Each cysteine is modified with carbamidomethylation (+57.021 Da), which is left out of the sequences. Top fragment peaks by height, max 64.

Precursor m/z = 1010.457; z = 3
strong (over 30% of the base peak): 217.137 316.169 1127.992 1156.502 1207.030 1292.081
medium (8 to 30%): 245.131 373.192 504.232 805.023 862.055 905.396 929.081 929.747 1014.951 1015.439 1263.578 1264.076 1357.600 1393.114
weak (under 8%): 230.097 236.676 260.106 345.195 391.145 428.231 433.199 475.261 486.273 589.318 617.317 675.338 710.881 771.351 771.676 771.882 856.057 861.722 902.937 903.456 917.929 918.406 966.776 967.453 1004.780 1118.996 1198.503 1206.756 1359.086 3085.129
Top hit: MIAMGITGPEGHEMCRPEEVEAEATQR
How sure: strong, 90%
Modified residues: only the fixed ones | Theoretical neutral mass: 3028.3511 Da | Backbone bonds with an ion: 12 of 26 | Organism: Nematostella vectensis | Observed mass: 3028.349 Da | Stretches of unproven order: P9-E10, G11-E19, V20-E21, A22-E23, A24-R27
What each peak is:
m/z 217.137: a2+
m/z 245.131: b2+
m/z 260.106: AMG internal
m/z 316.169: b3+
m/z 373.192: IAMG internal
m/z 475.261: y4+
m/z 504.232: b5+
m/z 589.318: a6+
m/z 617.317: b6+
m/z 675.338: y6+
m/z 903.456: y8+
m/z 929.081: y25+++
m/z 966.776: y26+++
m/z 1004.780: precursor-NH3+++
m/z 1014.951: y17++
m/z 1118.996: y19-H2O++
m/z 1127.992: y19++
m/z 1156.502: y20++
m/z 1198.503: y21-NH3++
m/z 1207.030: y21++
m/z 1263.578: y22++
m/z 1264.076: y22++ isotope
m/z 1292.081: y23++
m/z 1357.600: y24++
m/z 1393.114: y25++

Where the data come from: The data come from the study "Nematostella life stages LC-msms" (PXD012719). The specimen is from Nematostella vectensis. Protease for the digest: trypsin. Mass spectrometer: Q Exactive. Fragmentation method: HCD.